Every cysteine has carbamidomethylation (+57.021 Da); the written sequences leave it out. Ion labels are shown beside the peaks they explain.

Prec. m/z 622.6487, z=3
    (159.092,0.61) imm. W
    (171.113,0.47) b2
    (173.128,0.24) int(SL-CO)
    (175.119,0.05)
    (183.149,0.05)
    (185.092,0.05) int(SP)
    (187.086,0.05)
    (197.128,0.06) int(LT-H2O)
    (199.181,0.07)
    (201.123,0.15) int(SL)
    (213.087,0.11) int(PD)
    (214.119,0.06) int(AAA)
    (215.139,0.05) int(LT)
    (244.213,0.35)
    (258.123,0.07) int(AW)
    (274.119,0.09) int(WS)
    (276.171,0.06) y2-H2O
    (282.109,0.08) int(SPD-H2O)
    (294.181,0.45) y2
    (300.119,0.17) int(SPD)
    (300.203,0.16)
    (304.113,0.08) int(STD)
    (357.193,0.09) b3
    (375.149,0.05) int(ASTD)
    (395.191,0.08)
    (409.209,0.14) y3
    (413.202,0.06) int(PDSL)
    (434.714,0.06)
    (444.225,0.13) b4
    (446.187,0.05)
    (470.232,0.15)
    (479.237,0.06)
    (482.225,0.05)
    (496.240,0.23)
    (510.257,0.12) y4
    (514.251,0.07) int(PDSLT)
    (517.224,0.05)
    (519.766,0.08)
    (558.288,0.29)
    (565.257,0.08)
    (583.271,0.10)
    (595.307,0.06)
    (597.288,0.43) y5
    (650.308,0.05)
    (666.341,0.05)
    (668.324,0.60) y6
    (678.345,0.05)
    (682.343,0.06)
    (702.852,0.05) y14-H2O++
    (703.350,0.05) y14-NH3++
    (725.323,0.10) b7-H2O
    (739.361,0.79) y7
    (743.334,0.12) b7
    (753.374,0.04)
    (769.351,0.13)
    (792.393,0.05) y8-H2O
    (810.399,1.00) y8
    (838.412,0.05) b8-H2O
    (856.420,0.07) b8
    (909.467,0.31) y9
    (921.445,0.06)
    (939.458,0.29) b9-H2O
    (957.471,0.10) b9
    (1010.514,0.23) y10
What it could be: {"VAWSPDSLTVAAASTDFK": 0.99}
Molecular formula: C84H128N20O28
Calculated mass: 1864.9207 Da
Precursor error: +1.9 ppm
Share of listed intensity explained: 75%
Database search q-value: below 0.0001

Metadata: Derived from Entamoeba histolytica HM-1:IMSS. Conditions of this sample: strain: HM-1:IMSS; material: trophozoites; genotype: empty vector (pEhEx-HA mock); treatment: DSP crosslinking; medium: BIS medium; extract: anti-HA co-immunoprecipitation eluate. The proteins were cleaved with trypsin. The mass spectrometer used for acquisition was Orbitrap Fusion Lumos.